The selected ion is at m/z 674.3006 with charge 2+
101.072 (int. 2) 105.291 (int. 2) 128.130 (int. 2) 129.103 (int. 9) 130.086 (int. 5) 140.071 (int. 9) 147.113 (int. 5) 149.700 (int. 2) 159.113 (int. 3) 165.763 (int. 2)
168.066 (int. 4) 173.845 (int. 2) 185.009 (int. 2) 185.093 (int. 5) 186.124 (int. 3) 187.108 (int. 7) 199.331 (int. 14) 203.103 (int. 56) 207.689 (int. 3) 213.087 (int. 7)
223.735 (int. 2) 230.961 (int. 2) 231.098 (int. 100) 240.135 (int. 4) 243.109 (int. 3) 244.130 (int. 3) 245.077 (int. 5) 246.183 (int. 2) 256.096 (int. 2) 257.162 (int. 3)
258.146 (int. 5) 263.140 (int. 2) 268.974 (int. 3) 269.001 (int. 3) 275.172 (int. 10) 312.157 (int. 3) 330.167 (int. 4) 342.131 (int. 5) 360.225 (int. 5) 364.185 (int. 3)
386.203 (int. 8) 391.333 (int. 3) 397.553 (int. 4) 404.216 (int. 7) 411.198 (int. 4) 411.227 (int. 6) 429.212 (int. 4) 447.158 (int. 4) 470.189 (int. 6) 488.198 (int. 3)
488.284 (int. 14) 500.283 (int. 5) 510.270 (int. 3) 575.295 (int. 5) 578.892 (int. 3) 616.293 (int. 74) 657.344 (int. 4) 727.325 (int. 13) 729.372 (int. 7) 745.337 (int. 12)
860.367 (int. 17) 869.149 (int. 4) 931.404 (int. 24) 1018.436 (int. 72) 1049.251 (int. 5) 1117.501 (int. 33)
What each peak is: b2 = 231.098, y5 = 616.293, y9 = 1018.436, a2 = 203.103, y10 = 1117.501, y8 = 931.404, y7 = 860.367, y6-H2O = 727.325, y6 = 745.337, y2 = 275.172, y1-H2O = 129.103, y3-H2O = 386.203, b2-H2O = 213.087, y3 = 404.216, VS internal = 187.108, PDEQ internal = 470.189, y1 = 147.113, DEP internal = 342.131, y2-NH3 = 258.146, DE internal = 245.077, y1-NH3 = 130.086, b3 = 330.167, y2-H2O = 257.162, VS-CO internal = 159.113, b3-H2O = 312.157, immonium Q = 101.072
Leading candidate: TEVSADEPDEQK, 0.99
Mods: none
Chemical formula: C54H86N14O26
Precursor mass error: +2.1 ppm
Explained intensity: 75%
Backbone bonds with an ion: 9 of 11
Precursor neutral mass: 1346.587 Da

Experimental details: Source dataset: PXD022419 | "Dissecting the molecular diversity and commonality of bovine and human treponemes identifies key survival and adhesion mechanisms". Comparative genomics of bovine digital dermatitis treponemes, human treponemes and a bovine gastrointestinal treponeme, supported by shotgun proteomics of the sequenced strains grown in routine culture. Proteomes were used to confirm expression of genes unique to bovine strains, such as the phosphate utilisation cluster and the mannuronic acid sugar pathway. Sample details: organism: Treponema phagedenis; material: cell pellet. The peptides result from digestion with trypsin. The data come from Q Exactive.